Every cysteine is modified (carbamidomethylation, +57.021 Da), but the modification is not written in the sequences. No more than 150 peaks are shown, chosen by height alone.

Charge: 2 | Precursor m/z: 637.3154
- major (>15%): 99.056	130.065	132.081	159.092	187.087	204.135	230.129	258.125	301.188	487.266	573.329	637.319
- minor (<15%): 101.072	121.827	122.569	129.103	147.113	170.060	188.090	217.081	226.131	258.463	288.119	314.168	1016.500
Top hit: AWSEALEWPGK
Reliability: high
Modifications: none
Precursor mass error: +1.9 ppm
Matched intensity: 53%
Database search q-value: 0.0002
Marked peaks: y1 +K 147.11, y2 +G 204.14, y3 +P 301.19, y4 +W 487.27, y9 1016.50, b2 +AW 258.13, y1-H2O 129.10, a2 230.13, precursor++ 637.32, int(SE) 217.08, int(SEA) 288.12, immonium W 159.09

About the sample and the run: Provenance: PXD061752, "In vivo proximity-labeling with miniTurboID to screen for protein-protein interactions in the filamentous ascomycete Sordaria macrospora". The sample comes from Sordaria macrospora. Experimental condition: material: mycelium, biotin affinity-enriched proteins; medium: Biomalt maize medium. Enzymatic digestion was performed using trypsin. Analysis was carried out on Q Exactive HF. Where isotope peaks gave a fragment's charge, it was converted to its singly charged m/z.